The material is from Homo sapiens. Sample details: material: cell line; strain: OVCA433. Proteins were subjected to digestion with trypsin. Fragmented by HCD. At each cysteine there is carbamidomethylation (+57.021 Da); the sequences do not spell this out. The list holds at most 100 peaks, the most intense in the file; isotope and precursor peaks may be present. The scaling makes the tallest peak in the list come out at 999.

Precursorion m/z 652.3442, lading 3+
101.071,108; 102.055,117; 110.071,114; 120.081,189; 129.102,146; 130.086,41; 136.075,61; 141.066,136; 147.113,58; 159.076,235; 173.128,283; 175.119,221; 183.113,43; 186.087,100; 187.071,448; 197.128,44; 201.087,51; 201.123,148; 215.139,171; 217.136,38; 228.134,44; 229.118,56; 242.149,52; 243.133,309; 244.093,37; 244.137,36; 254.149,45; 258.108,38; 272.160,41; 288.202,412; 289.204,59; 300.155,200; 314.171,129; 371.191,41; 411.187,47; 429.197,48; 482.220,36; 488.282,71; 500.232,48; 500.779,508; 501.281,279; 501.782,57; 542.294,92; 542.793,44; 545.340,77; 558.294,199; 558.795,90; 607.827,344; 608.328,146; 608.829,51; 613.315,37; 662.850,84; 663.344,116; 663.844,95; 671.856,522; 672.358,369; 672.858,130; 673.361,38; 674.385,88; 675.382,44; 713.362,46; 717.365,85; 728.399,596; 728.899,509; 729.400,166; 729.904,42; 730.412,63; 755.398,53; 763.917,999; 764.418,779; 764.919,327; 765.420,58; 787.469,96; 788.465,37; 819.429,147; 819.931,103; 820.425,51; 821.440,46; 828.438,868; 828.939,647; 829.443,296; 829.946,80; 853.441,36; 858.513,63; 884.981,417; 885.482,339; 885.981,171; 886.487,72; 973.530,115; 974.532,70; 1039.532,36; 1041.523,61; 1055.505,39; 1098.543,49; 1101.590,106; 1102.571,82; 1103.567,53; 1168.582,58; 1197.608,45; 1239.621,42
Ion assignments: 101.071 -> Imm-Q | 102.055 -> Imm-E | 159.076 -> a2 | 175.119 -> y1 | 187.071 -> b2 | 201.087 -> internal EA | 215.139 -> internal Q(+0.98)L-CO | 228.134 -> internal QV | 242.149 -> internal LQ | 243.133 -> internal Q(+0.98)L | 244.137 -> internal Q(+0.98)L 13C | 272.160 -> a3 | 288.202 -> y2 | 289.204 -> y2 13C | 300.155 -> b3 | 314.171 -> internal LEA | 411.187 -> b4-H2O | 429.197 -> b4 | 482.220 -> b5-H2O | 488.282 -> y4 | 500.232 -> b5 | 500.779 -> y9++ | 501.281 -> y9++ 13C | 501.782 -> y9++ 13C2 | 558.294 -> y10++ | 558.795 -> y10++ 13C | 607.827 -> y11++ | 608.328 -> y11++ 13C | 608.829 -> y11++ 13C2 | 613.315 -> b6 | 662.850 -> y12-H2O++ | 663.344 -> y12-NH3++ | 663.844 -> y12-NH3++ 13C | 671.856 -> y12++ | 672.358 -> y12++ 13C | 672.858 -> y12++ 13C2 | 673.361 -> y12++ 13C3 | 728.399 -> y13++ | 728.899 -> y13++ 13C | 729.400 -> y13++ 13C2 | 729.904 -> y13++ 13C3 | 730.412 -> y6 | 755.398 -> y14-NH3++ | 763.917 -> y14++ | 764.418 -> y14++ 13C | 764.919 -> y14++ 13C2 | 765.420 -> y14++ 13C3 | 819.429 -> y15-H2O++ | 819.931 -> y15-H2O++ 13C | 820.425 -> y15-H2O++ 13C2 | 828.438 -> y15++ | 828.939 -> y15++ 13C | 829.443 -> y15++ 13C2 | 829.946 -> y15++ 13C3 | 884.981 -> y16++ | 885.482 -> y16++ 13C | 885.981 -> y16++ 13C2 | 886.487 -> y16++ 13C3 | 1098.543 -> y10-NH3
Candidate: GQ(+0.98)LEALQVDGGRLEAELR 99%
Calculated monoisotopic mass: 1954.0120 Da | Explained intensity: 81% | Bond coverage: 12 of 17 | Observed mass: 1954.011 Da | Residues the ladder does not order: G1-Q2, G10-R12, L13-E14, A15-E16